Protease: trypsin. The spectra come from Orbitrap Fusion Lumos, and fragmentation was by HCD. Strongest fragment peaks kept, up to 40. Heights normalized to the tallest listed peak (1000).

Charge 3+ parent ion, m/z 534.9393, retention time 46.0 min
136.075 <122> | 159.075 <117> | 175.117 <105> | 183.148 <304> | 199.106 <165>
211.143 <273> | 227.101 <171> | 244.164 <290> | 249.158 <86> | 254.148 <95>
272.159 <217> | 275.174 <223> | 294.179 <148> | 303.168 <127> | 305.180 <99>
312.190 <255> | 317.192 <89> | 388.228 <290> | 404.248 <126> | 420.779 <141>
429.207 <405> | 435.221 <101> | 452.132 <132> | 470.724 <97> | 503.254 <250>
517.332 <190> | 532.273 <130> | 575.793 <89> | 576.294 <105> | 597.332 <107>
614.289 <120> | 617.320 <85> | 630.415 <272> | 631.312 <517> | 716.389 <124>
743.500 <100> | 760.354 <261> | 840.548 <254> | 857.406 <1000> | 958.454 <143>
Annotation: 175.117 y1; 317.192 y3; 388.228 y4; 503.254 y5; 631.312 y6; 760.354 y7; 857.406 y8; 429.207 y8^2; 958.454 y9; 159.075 b2; 272.159 b3; 435.221 b4; 532.273 b5; 614.289 y6-NH3; 470.724 y9-H2O^2; 575.793 y11-H2O^2; 254.148 b3-H2O; 244.164 a3; 183.148 internal-PL-CO; 199.106 internal-TP; 211.143 internal-PL; 227.101 internal-PE; 294.179 internal-PLT-H2O; 312.190 internal-PLT; 136.075 imm(Y); 576.294 y11-H2O^2 iso1
Possible identities:
1. SAIYPLTPEQDAAAR (high)
Monoisotopic mass: 1601.8049 Da | Precursor mass error: -5.5 ppm | Intensity explained: 74% | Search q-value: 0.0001 | Observed mass: 1601.796 Da | Stretches of unproven order: S1-A2